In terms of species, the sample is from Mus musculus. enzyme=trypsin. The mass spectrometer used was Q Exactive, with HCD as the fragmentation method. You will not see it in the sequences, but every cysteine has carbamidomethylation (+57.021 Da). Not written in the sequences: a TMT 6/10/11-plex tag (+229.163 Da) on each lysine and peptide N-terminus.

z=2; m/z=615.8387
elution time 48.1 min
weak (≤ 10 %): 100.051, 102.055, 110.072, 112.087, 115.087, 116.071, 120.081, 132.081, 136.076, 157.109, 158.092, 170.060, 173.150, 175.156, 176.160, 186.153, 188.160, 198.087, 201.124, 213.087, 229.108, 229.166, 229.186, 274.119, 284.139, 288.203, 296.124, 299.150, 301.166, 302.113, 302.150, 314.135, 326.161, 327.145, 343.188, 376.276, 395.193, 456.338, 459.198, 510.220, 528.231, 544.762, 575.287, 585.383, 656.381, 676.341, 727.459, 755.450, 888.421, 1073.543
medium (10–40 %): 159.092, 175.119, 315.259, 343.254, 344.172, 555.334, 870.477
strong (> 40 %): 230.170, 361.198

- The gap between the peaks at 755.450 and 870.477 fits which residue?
  Gap: 115.027 | Match: aspartate (D) | Residue mass: 115.027

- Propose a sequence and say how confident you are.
  LPDTVDWR - confident, 99%

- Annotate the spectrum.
  361.198 = y2, 230.170 = intact tag, 343.254 = b1, 175.119 = y1, 315.259 = a1, 555.334 = b3, 870.477 = b6, 344.172 = y2-NH3, 159.092 = imm. W, 676.341 = y5, 158.092 = y1-NH3, 888.421 = y7, 656.381 = b4, 528.231 = internal PDTVD, 213.087 = internal PD, 157.109 = y1-H2O, 314.135 = internal PDT, 112.087 = imm. R-NH3, 343.188 = y2-H2O, 296.124 = internal PDT-H2O, 755.450 = b5, 274.119 = internal DW-CO, 459.198 = y3-NH3, 302.113 = internal DW, 201.124 = internal TV, 727.459 = a5

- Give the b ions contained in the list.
  b1, b3, b4, b5 and b6.

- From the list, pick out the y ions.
  y1, y2, y5 and y7.

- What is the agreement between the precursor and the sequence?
  Calc. m/z 615.8376, error +1.7 ppm.